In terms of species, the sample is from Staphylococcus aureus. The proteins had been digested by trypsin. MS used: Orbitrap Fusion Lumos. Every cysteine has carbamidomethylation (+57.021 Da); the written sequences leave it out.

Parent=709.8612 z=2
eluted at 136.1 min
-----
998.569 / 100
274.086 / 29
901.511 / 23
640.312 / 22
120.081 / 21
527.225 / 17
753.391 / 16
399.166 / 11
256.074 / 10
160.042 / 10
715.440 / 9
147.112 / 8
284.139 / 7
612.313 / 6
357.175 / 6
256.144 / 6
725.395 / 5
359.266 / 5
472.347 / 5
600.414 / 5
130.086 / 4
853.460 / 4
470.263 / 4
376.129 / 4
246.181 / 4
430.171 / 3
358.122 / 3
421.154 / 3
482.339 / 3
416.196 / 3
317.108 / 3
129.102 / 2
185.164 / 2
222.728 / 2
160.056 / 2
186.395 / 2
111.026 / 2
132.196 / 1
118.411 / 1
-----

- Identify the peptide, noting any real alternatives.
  {"(fo)-MNFPWDQLLVK": "85%"}

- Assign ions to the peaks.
  120.081 → imm F
129.102 → y1-H2O
130.086 → y1-NH3
147.112 → y1
160.042 → b1
246.181 → y2
256.074 → b2-H2O
256.144 → int(PW-CO)
274.086 → b2
284.139 → int(PW)
357.175 → int(DQL)
359.266 → y3
399.166 → int(PWD)
421.154 → b3
430.171 → int(WDQ)
470.263 → int(DQLL)
472.347 → y4
527.225 → int(PWDQ)
600.414 → y5
640.312 → int(PWDQL)
715.440 → y6
753.391 → int(PWDQLL)
901.511 → y7
998.569 → y8

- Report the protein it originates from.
  Probable quinol oxidase subunit 1 (qoxB, Q99V37), residues 1 to 11.

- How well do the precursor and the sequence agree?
  The calculated m/z is 709.8605, so the error is +1.0 ppm.

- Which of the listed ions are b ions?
  b1, b2 and b3.

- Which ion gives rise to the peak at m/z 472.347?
  The annotation at m/z 472.347 is y4, which stands for the last 4 residues (LLVK), charge 1+.